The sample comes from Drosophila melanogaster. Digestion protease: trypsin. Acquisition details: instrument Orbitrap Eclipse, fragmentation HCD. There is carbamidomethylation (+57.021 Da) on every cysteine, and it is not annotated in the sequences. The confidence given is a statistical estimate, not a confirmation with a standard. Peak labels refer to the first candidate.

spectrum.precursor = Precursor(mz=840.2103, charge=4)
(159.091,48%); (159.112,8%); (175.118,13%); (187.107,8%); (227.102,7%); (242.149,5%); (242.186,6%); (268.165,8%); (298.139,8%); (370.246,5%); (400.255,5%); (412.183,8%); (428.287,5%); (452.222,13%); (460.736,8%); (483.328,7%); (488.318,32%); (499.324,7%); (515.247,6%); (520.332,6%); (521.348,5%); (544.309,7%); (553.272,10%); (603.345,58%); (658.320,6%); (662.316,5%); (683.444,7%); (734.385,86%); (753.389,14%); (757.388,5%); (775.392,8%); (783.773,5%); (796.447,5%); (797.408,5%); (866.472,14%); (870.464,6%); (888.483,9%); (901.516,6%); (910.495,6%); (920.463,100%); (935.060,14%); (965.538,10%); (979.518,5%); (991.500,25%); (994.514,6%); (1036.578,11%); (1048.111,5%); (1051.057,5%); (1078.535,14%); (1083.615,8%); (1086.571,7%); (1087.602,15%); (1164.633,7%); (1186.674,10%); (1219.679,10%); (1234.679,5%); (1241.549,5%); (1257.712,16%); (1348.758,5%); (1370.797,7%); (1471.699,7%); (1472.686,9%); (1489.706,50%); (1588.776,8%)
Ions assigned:
mz,ion
175.118,y1 +R
488.318,y4 +TVI
603.345,y5 +D
734.385,y6 +M
920.463,y7 +W
460.736,y7++
991.500,y8 +A
1078.535,y9 +S
1489.706,y13
1588.776,y14 +V
994.514,y18++
1051.057,y19++ +I
1086.571,y20++ +A
1348.758,y25++
187.107,b2 +VS
515.247,b5 +VND
662.316,b6 +F
775.392,b7 +I
888.483,b8 +I
1087.602,b10 +KA
544.309,b10++
1186.674,b11 +V
1257.712,b12 +A
1370.797,b13 +I
935.060,b18++
1048.111,b20++ +PE
1083.615,b21++ +A
1219.679,b24++ +NSA
370.246,y3-NH3
452.222,y7-NH3++
1471.699,y13-H2O
1472.686,y13-NH3
268.165,b3-H2O
757.388,b7-H2O
870.464,b8-H2O
159.112,a2
227.102,int(PE)
242.149,int(AVA)
242.186,int(IK)
298.139,int(PEA)
400.255,int(ASLK)
412.183,int(PEAN)
428.287,int(SLKV)
159.091,imm(W)
Peptide candidates:
* VSVNDFIIKAVAIASLKVPEANSAWMDTVIR (prob. 0.99)
Calculated mass: 3356.8166 Da; Share of listed intensity explained: 83%; Bonds covered: 20 of 30; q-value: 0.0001; Measured neutral mass: 3356.812 Da